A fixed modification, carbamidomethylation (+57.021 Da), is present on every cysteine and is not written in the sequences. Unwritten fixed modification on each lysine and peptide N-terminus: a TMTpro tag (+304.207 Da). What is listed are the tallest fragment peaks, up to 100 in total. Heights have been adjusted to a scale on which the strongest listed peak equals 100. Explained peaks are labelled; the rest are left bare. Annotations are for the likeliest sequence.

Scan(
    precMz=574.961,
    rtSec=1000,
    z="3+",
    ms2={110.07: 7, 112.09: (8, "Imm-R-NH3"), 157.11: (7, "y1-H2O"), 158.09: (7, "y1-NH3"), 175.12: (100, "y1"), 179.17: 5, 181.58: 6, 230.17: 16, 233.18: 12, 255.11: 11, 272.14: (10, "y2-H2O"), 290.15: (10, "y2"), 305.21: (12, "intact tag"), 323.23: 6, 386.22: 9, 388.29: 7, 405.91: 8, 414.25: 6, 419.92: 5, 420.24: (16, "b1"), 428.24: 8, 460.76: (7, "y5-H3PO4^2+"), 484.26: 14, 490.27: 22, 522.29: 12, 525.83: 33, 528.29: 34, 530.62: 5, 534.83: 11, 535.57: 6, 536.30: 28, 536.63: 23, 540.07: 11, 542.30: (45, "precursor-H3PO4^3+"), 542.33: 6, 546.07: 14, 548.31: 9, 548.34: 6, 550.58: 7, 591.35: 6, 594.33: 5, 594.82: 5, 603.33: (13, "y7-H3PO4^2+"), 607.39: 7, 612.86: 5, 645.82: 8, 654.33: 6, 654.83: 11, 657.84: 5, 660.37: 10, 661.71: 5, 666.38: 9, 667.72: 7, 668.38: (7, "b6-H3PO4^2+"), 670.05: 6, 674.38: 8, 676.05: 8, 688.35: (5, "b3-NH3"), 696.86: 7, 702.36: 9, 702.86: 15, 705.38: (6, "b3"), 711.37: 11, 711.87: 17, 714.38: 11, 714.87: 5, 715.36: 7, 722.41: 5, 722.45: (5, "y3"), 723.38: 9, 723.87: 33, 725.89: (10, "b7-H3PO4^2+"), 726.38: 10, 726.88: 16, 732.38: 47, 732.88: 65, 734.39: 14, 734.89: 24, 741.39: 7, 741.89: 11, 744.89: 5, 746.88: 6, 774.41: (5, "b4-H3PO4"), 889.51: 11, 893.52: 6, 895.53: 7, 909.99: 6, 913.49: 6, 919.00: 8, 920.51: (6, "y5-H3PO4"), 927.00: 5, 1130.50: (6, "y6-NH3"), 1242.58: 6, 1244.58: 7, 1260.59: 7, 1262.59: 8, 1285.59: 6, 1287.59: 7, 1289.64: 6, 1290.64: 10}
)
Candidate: DRES(ph)EKDR, probability 99%
Mods: phosphorylation on S4
Elemental formula: C55[13C]14H118N17[15N]4O27P
Calculated monoisotopic mass: 1721.8595 Da
Bonds covered: 5 of 7
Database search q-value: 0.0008
Neutral mass: 1721.861 Da

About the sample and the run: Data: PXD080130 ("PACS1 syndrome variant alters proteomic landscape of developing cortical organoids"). The analysed material came from Homo sapiens. Conditions of this sample: material: cortical organoids. Proteolytic enzyme: trypsin. The measurements used Orbitrap Fusion Lumos as the mass spectrometer and HCD for fragmentation.